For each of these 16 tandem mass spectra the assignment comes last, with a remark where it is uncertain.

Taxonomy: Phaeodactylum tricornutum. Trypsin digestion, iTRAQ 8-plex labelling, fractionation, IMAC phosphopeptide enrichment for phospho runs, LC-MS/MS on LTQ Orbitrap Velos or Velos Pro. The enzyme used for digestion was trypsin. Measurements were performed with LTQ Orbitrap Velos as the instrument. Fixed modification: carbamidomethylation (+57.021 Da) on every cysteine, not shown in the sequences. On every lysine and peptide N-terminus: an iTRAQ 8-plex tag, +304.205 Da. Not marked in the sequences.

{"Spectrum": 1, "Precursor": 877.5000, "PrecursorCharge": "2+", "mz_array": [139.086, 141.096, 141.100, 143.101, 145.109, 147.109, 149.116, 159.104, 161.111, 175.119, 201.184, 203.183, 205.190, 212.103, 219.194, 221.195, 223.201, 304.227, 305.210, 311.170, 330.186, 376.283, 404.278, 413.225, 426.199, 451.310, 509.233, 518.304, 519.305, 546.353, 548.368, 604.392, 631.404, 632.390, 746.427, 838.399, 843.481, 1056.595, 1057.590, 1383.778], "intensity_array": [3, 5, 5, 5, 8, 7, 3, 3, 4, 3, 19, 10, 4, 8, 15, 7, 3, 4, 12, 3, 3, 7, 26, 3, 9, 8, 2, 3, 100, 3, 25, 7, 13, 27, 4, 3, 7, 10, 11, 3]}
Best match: VDIPNVDM[Oxidation]PK via the M+2 peak
Est. probability: 99%
Close rivals: none found
Cleavages seen: 7 of 9
Peak assignments: int PN = 212.10, whole tag = 305.21, int PNV = 311.17, a1 = 376.28, b1 = 404.28, int PNVD = 426.20, y1 = 451.31, b2 = 519.31, y2 = 548.37, a3 = 604.39, y3-CH4SO = 631.40, b3 = 632.39, y4-CH4SO = 746.43, b5 = 843.48, y7-CH4SO = 1056.60, b7 = 1057.59

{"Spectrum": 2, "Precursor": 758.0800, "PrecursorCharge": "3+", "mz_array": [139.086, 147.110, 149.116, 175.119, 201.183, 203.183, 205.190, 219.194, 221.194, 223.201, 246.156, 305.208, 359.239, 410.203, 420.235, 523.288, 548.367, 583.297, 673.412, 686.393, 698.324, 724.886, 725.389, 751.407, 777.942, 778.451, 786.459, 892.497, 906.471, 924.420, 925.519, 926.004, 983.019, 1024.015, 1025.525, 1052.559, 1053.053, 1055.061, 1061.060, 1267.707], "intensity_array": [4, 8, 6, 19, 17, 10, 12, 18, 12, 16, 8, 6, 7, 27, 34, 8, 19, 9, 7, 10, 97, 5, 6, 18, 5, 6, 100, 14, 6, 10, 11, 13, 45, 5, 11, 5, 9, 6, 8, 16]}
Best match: DYDPELNKNNVLAR via the M+3 peak
Est. probability: 99%
Close rivals: none found
Cleavages seen: 9 of 13
Peak assignments: y1 = 175.12, y2 = 246.16, y3 = 359.24, b1 = 420.24, b2 = 583.30, y9^2 = 673.41, y6 = 686.39, b3 = 698.32, p-NH3^3 = 751.41, y11-NH3^2 = 777.94, y11^2 = 786.46, b10^2 = 906.47, b5 = 924.42, y13^2 = 925.52

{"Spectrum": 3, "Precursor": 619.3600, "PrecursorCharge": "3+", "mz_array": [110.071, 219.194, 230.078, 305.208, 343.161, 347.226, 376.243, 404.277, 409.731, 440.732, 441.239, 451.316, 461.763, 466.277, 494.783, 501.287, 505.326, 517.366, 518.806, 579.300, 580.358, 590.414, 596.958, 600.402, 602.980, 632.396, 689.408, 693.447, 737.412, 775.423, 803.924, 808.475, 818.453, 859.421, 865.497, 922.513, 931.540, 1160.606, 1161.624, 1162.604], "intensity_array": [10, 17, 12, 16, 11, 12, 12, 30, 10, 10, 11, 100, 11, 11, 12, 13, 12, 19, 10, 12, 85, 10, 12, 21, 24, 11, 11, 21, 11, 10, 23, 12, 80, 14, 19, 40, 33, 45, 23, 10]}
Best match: VLDGELGGDLEK via the M+3 peak
Est. probability: 99%
Close rivals: none found
Cleavages seen: 11 of 11
Peak assignments: int GGD = 230.08, int LGGD = 343.16, y3^2 = 347.23, b1 = 404.28, y1 = 451.32, y6^2 = 461.76, b2 = 517.37, y2 = 580.36, b3 = 632.40, b4 = 689.41, y3 = 693.45, y4 = 808.48, b5 = 818.45, y5 = 865.50, y6 = 922.51, b6 = 931.54, b9 = 1160.61

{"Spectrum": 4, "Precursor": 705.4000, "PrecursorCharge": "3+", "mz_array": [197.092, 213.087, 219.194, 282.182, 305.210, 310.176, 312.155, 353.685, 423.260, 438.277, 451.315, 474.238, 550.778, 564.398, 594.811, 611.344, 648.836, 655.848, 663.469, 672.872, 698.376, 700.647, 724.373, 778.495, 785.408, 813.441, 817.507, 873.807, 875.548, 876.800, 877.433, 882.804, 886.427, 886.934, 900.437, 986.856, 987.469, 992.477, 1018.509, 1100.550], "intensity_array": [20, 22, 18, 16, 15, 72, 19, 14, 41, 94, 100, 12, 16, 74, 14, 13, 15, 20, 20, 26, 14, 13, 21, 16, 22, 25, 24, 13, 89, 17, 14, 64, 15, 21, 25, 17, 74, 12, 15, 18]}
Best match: ALGATVPEGYAQEAK via the M+1 peak
Est. probability: 30%
Close rivals: something unlisted, 70%
Peak assignments: whole tag = 305.21, y1 = 451.32, y9^2 = 648.84, y10^2 = 698.38, b6 = 817.51

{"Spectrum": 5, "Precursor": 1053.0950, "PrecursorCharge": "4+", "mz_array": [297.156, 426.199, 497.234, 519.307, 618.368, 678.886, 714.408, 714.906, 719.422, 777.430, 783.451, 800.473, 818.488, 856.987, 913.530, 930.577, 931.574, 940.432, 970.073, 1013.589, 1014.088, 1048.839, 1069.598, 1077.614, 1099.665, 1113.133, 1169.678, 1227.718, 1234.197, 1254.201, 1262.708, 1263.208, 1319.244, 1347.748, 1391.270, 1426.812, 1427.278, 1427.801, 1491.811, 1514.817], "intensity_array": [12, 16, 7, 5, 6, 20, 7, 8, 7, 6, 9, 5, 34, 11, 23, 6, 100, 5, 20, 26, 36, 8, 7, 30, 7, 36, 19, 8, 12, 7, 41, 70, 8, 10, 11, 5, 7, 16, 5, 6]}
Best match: VDVTVLPAQEASGLGELAQSLIFPAALFAGLFFLSRR via the M+1 peak
Est. probability: 99%
Close rivals: none found
Cleavages seen: 21 of 36
Peak assignments: int PAQ = 297.16, int PAQE = 426.20, int PAQEA = 497.23, b2 = 519.31, b3 = 618.37, b4 = 719.42, y14^2 = 783.45, b5-H2O = 800.47, b5 = 818.49, y15^2 = 856.99, y16^2 = 913.53, b6 = 931.57, y17^2 = 970.07, y18^2 = 1013.59, y18^2 M+1 = 1014.09, y19^2 = 1077.61, b8 = 1099.67, y20^2 = 1113.13, y21^2 = 1169.68, b9 = 1227.72, y22^2 = 1234.20, y23-NH3^2 = 1254.20, y23^2 = 1262.71, y23^2 M+1 = 1263.21, y24^2 = 1319.24, y25^2 = 1347.75, y26^2 = 1391.27, y27^2 = 1426.81, b11 = 1427.80, b12 = 1514.82

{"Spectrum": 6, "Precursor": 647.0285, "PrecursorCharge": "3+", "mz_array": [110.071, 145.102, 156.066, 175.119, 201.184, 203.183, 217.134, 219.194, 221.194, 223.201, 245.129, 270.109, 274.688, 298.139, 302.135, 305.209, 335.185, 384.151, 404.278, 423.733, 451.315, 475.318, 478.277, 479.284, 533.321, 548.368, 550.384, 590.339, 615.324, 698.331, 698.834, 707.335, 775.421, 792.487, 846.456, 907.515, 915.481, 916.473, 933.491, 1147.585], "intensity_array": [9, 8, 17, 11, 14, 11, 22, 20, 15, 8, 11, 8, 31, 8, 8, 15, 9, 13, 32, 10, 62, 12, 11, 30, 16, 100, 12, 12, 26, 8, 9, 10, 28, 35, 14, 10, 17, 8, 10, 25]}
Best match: VAN[Deamidated]GQASVDPFPK
Est. probability: 98%
Close rivals: none found
Cleavages seen: 10 of 12
Peak assignments: int PF-CO = 217.13, int PF = 245.13, y2^2 = 274.69, int SVD = 302.14, whole tag = 305.21, b1 = 404.28, y1 = 451.32, b2 = 475.32, y2 = 548.37, b3 = 590.34, b5 = 775.42, y4 = 792.49, b6 = 846.46, y5 = 907.52, b7-H2O = 915.48, b7 = 933.49, b9 = 1147.59

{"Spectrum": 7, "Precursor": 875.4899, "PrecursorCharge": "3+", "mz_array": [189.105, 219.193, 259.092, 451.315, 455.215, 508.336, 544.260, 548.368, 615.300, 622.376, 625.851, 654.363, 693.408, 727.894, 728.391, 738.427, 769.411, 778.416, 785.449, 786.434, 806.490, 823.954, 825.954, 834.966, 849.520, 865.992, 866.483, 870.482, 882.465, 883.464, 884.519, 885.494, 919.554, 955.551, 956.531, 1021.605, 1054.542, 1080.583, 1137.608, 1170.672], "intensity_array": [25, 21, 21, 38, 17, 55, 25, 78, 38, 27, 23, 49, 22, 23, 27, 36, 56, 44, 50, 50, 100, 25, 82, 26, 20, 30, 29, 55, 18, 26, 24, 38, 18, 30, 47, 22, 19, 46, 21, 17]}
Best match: SSTILPSM[Oxidation]IGFTIAVYN[Deamidated]GK
Est. probability: 80%
Close rivals: SSTILPSM[Oxidation]IGFTIAVYNGK via the M+1 peak, 10%
Peak assignments, taking the likeliest candidate: y1 = 451.32, y2 = 508.34, b4 = 693.41, y4-NH3 = 769.41, y4 = 786.43, b5 = 806.49, y5 = 885.49, y6 = 956.53, b8 = 1137.61, y8 = 1170.67

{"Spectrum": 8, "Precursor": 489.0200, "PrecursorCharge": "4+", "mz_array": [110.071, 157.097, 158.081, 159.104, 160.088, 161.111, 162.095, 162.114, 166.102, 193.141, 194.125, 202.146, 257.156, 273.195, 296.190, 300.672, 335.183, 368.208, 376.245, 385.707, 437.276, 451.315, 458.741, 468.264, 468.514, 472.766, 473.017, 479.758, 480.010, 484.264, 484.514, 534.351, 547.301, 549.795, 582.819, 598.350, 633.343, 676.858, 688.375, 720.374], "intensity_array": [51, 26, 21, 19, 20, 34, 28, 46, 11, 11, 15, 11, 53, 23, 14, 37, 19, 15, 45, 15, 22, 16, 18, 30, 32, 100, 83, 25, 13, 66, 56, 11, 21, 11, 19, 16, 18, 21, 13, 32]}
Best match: AHSSTAGVTTHM[Oxidation]K via the M+1 peak
Est. probability: 99%
Close rivals: none found
Cleavages seen: 10 of 12
Peak assignments: imm(H) = 110.07, int GV = 157.10, b2^2 = 257.16, b3^2 = 300.67, b4-H2O^2 = 335.18, y3^2 = 368.21, b1 = 376.25, b5-H2O^2 = 385.71, y1 = 451.32, b7^2 = 458.74, p-CH4SO^4 = 472.77, p-CH4SO^4 M+1 = 473.02, p-H2O^4 = 484.26, p-NH3^4 = 484.51, y2-CH4SO = 534.35, y7^2 = 547.30, b9-H2O^2 = 549.80, y8^2 = 582.82, y2 = 598.35, y9^2 = 633.34, y10^2 = 676.86, y11-CH4SO^2 = 688.38, y11^2 = 720.37

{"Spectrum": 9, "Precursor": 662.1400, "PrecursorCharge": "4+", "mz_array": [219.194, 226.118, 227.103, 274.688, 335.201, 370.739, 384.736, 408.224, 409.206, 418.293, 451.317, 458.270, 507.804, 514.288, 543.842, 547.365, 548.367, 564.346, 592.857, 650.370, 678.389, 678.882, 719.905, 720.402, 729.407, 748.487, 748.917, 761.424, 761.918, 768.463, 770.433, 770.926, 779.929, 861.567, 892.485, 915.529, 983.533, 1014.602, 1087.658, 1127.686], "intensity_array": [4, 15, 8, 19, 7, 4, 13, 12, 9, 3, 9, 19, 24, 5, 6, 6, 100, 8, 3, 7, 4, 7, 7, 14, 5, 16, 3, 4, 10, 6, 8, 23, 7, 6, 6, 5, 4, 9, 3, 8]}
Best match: LHNVFVIGN[Deamidated]GTTPQISLPK via the M+1 peak
Est. probability: 90%
Close rivals: none found
Cleavages seen: 15 of 18
Peak assignments: int PQ = 226.12, y2^2 = 274.69, b3^2 = 335.20, b4^2 = 384.74, b1 = 418.29, y1 = 451.32, b5^2 = 458.27, b6^2 = 507.80, y7^2 = 543.84, y2 = 548.37, b7^2 = 564.35, b8^2 = 592.86, b9^2 = 650.37, b10^2 = 678.88, b11-H2O^2 = 720.40, b11^2 = 729.41, y4 = 748.49, b4 = 768.46, b12-H2O^2 = 770.93, b12^2 = 779.93, y5 = 861.57, b14^2 = 892.49, b5 = 915.53, b16-H2O^2 = 983.53, b6 = 1014.60, b7 = 1127.69

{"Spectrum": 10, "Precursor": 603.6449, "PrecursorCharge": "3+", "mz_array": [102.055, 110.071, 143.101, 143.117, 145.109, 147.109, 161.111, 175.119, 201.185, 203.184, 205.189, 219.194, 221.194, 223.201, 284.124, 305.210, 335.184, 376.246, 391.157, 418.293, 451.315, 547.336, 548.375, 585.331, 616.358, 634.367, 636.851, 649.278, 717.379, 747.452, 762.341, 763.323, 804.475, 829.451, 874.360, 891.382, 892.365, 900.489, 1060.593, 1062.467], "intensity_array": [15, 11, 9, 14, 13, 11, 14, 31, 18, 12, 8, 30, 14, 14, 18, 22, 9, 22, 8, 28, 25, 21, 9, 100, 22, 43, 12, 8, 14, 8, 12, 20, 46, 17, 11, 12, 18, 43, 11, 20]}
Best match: LESIGLENTEEN[Deamidated]R
Est. probability: 90%
Close rivals: none found
Cleavages seen: 9 of 12
Peak assignments: imm(E) = 102.06, y1 = 175.12, whole tag = 305.21, b1 = 418.29, b2 = 547.34, b3-H2O = 616.36, b3 = 634.37, y5 = 649.28, b4 = 747.45, y6 = 763.32, b5 = 804.48, y7-H2O = 874.36, y7 = 892.37, y9 = 1062.47

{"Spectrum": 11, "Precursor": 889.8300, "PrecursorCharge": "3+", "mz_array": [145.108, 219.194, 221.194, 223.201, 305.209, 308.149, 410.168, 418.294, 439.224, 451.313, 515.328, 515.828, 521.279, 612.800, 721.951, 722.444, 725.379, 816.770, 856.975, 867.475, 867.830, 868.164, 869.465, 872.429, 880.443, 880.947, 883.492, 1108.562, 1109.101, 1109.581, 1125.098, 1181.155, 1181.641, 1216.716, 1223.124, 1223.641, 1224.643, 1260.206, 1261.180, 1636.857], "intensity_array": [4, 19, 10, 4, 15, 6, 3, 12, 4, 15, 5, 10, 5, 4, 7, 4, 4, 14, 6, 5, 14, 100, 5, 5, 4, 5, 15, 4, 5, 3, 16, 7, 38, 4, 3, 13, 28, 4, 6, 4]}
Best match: LGYNEVEDIIADM[Oxidation]KK via the M+1 peak
Est. probability: 65%
Close rivals: something unlisted, 35%
Peak assignments: b1 = 418.29, y1 = 451.31, y3^2 = 515.83, y7^2 = 721.95, p-CH4SO^3 = 868.16, p-H2O^3 = 883.49, b7 = 1109.58, y14^2 = 1125.10, y5 = 1216.72, b12 = 1636.86

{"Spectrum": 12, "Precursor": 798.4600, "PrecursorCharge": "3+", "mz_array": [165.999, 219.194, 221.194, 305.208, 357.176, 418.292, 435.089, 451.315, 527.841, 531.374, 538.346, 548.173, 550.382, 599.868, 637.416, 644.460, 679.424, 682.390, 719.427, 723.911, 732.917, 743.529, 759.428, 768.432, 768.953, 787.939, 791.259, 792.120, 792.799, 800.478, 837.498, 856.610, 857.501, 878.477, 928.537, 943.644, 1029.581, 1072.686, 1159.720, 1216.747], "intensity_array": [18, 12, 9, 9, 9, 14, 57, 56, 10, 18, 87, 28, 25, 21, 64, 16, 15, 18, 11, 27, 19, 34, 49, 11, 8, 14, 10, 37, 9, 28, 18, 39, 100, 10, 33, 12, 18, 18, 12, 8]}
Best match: LILVLSESGM[Oxidation]TAGYVSK via the M+1 peak
Est. probability: 99%
Close rivals: none found
Cleavages seen: 16 of 16
Peak assignments: b1 = 418.29, y1 = 451.32, b2 = 531.37, y2 = 538.35, y3 = 637.42, b3 = 644.46, b4 = 743.53, p-H2O^3 = 792.12, y4 = 800.48, b5 = 856.61, y5 = 857.50, y6 = 928.54, b6 = 943.64, y7 = 1029.58, b7 = 1072.69, b8 = 1159.72, b9 = 1216.75

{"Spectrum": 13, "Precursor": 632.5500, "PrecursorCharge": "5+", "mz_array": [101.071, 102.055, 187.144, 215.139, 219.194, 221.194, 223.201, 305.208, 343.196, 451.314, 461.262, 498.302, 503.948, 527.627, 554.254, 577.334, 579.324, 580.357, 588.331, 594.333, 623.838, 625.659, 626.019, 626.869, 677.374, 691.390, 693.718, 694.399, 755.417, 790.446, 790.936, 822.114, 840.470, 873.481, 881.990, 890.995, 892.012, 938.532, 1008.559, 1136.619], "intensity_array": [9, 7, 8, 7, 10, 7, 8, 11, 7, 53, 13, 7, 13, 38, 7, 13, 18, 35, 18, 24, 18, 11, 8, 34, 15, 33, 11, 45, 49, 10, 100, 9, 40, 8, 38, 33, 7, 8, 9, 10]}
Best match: EKETGVEQAVTIQGASNLNEK via the M+1 peak
Est. probability: 70%
Close rivals: EKETGVEQAVTIQ[Deamidated]GASNLNEK, 25%
Peak assignments, taking the likeliest candidate: imm(Q) = 101.07, imm(E) = 102.06, int TI-CO = 187.14, int TI = 215.14, int TIQ = 343.20, y1 = 451.31, y5^2 = 461.26, b3^2 = 498.30, b5^2 = 577.33, y2 = 580.36, y9-H2O^2 = 623.84, b6^2 = 626.87, y3-NH3 = 677.37, b7^2 = 691.39, y3 = 694.40, b8^2 = 755.42, b9^2 = 790.94, b10^2 = 840.47, b11-H2O^2 = 881.99, b11^2 = 891.00, b12-H2O^2 = 938.53, y6 = 1008.56, y8 = 1136.62

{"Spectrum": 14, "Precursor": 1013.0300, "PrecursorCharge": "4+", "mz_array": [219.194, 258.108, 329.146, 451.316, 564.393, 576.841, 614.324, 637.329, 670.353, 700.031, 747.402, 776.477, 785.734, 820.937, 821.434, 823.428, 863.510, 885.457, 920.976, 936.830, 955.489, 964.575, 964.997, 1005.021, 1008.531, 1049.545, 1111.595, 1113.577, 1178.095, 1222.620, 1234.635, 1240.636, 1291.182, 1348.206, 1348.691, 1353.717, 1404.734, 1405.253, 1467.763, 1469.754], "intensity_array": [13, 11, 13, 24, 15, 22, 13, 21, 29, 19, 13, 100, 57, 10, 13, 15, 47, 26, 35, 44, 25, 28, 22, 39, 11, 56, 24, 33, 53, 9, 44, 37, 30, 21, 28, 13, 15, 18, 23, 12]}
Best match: KSAGAEPDEFEASVAQELLNLEM[Oxidation]TSPDLK via the M+1 peak
Est. probability: 85%
Close rivals: KSAGAEPDEFEASVAQELLN[Deamidated]LEM[Oxidation]TSPDLK, 15%
Cleavages seen: 17 of 28
Peak assignments, taking the likeliest candidate: int QE = 258.11, int AQE = 329.15, y1 = 451.32, y2 = 564.39, b6^2 = 576.84, b9^2 = 747.40, y4 = 776.48, b10^2 = 820.94, b10^2 M+1 = 821.43, y5 = 863.51, b11^2 = 885.46, b12^2 = 920.98, b13-H2O^2 = 955.49, b14-H2O^2 = 1005.02, p-NH3^4 = 1008.53, b15^2 = 1049.55, y7 = 1111.60, b16^2 = 1113.58, b17^2 = 1178.10, y8-H2O = 1222.62, b18^2 = 1234.64, y8 = 1240.64, b19^2 = 1291.18, b20^2 = 1348.21, y9 = 1353.72, b21^2 = 1404.73, y10 = 1467.76

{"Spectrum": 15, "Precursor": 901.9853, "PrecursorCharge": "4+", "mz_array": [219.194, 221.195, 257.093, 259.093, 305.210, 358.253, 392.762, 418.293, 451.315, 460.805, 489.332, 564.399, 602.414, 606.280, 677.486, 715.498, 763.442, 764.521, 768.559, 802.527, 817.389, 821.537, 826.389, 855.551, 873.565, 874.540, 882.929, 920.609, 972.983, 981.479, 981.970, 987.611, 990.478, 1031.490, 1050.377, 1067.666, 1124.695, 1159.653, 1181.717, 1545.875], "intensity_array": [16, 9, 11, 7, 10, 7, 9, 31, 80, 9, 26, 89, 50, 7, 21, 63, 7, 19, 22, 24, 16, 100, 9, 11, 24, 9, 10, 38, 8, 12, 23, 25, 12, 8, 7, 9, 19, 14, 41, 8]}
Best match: LAILSANGDM[Oxidation]DDDLQSVSSGIGGFVGSLLK via the M+1 peak
Est. probability: 99%
Close rivals: none found
Cleavages seen: 18 of 29
Peak assignments: whole tag = 305.21, b1 = 418.29, y1 = 451.32, y6^2 = 460.81, b2 = 489.33, y2 = 564.40, b3 = 602.41, y3 = 677.49, b4 = 715.50, y13^2 = 763.44, y4 = 764.52, b5 = 802.53, y5 = 821.54, b6-H2O = 855.55, b6 = 873.57, y6 = 920.61, b7 = 987.61, y7 = 1067.67, y8 = 1124.70, b9 = 1159.65, y9 = 1181.72

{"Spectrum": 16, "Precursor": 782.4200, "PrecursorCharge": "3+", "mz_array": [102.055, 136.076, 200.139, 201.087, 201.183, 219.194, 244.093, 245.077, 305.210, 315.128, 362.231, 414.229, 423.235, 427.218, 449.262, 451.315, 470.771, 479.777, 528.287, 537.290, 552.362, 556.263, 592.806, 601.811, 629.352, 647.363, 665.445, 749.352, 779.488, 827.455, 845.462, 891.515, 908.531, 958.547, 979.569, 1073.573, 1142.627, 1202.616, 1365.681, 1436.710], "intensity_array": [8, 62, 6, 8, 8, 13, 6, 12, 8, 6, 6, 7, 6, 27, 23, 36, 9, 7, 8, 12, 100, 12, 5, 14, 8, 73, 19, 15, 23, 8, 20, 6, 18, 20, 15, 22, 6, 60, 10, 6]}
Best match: GSPTPTLDEYAENITK via the M+1 peak
Est. probability: 99%
Close rivals: none found
Cleavages seen: 13 of 15
Peak assignments: imm(E) = 102.06, imm(Y) = 136.08, int AE = 201.09, int EN = 244.09, int DE = 245.08, whole tag = 305.21, int AEN = 315.13, b1 = 362.23, int PTLD = 427.22, b2 = 449.26, y1 = 451.32, y2 = 552.36, b4-H2O = 629.35, b4 = 647.36, y3 = 665.45, y4 = 779.49, b6-H2O = 827.46, b6 = 845.46, y5 = 908.53, b7 = 958.55, y6 = 979.57, b8 = 1073.57, y7 = 1142.63, b9 = 1202.62, b10 = 1365.68, b11 = 1436.71